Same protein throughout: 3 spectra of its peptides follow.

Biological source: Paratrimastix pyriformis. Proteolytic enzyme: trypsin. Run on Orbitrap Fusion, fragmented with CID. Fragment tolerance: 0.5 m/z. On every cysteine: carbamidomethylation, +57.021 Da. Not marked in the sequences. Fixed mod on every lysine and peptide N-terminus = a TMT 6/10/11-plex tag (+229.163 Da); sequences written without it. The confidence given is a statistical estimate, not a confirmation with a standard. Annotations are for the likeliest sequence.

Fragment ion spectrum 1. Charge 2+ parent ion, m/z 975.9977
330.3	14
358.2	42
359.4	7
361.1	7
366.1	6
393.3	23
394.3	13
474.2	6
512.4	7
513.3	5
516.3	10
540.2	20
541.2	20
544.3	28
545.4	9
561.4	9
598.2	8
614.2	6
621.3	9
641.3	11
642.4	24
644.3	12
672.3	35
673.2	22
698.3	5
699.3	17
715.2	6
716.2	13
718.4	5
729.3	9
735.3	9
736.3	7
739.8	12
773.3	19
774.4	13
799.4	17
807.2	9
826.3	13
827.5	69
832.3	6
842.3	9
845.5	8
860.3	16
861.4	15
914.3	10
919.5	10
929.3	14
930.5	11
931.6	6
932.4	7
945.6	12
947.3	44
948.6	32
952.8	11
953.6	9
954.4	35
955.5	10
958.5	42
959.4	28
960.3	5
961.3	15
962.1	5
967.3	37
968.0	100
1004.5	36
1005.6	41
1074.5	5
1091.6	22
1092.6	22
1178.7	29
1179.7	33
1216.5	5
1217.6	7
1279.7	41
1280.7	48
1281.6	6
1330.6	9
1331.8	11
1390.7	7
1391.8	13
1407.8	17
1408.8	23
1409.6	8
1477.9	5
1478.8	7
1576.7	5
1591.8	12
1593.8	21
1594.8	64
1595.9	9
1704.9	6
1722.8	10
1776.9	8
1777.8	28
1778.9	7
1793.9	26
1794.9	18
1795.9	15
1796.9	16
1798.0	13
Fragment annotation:
y3	361.1
y4	474.2
y5	621.3
y6	735.3
y9	1004.5
y10	1091.6
y11	1178.7
y12	1279.7
y13	1407.8
y14	1593.8
b1	358.2
b2	544.3
b3	672.3
b4	773.3
b6	947.3
b9	1216.5
b10	1330.6
b14	1776.9
y6-NH3	718.4
y10-NH3	1074.5
y13-NH3	1390.7
y14-NH3	1576.7
b5-H2O	842.3
a1	330.3
a2	516.3
a3	644.3
a5	832.3
a6	919.5
precursor-H2O++	967.3
b2 iso1	545.4
b4 iso1	774.4
Hits:
#1 QWQTSSPTANFLGER [99%]

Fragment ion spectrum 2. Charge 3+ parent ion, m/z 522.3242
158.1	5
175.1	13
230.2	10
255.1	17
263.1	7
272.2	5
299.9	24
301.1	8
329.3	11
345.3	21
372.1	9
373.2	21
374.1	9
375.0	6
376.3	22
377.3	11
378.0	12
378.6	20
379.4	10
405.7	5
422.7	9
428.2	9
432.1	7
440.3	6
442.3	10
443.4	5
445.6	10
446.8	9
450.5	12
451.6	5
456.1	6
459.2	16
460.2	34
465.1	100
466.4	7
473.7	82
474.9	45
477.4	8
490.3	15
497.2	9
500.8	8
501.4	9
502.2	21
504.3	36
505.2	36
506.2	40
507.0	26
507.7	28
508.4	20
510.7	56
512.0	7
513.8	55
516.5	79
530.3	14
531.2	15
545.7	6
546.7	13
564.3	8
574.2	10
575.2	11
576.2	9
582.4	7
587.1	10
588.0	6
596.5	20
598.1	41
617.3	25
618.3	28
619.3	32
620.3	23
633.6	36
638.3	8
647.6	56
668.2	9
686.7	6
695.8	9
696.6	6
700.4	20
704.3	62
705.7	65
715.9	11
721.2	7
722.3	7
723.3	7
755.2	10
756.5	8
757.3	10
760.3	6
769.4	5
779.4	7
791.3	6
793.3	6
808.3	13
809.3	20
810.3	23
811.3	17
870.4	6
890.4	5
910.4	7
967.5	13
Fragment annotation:
y1	175.1
y2	272.2
y4	428.2
y5++	263.1
y6	638.3
y7	769.4
y8	870.4
y9	967.5
y11++	619.3
b1	329.3
b2	442.3
b3++	299.9
b9++	598.1
b10++	647.6
y1-NH3	158.1
y2-NH3	255.1
b5-NH3	779.4
precursor-H2O+++	516.5
Hits:
#1 VLRPTMLPGVPR [99%]

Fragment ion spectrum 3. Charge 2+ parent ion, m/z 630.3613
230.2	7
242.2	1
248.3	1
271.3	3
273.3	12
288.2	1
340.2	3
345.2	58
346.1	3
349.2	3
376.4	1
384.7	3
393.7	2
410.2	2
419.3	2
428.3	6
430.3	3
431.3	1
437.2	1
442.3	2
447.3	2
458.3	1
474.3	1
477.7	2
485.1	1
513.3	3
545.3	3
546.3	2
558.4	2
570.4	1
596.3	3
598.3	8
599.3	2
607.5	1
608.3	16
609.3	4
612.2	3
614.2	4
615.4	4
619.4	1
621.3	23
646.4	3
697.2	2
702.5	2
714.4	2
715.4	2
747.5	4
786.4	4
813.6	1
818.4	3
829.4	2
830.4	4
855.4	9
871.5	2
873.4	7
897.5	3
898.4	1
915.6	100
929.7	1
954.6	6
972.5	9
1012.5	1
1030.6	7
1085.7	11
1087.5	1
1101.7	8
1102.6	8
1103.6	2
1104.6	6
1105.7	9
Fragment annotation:
y5	545.3
y5++	273.3
y6	646.4
y7	747.5
y8	818.4
y9	915.6
b1	345.2
b3	513.3
b4	614.2
b6	786.4
b7	873.4
b8	972.5
b9	1085.7
y9-H2O	897.5
b4-H2O	596.3
b7-H2O	855.4
b8-H2O	954.6
precursor-H2O++	621.3
y9-H2O iso1	898.4
Hits:
#1 DPATTASVLR [99%]

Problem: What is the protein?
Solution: Fatty acyl-CoA synthetase A (PAPYR_5123, A0ABQ8UKW5).

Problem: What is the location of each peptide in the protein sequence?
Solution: QWQTSSPTANFLGER (38-52), VLRPTMLPGVPR (316-327), DPATTASVLR (515-524).

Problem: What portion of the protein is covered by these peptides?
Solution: Coverage by residue: 37 of 706 (5%).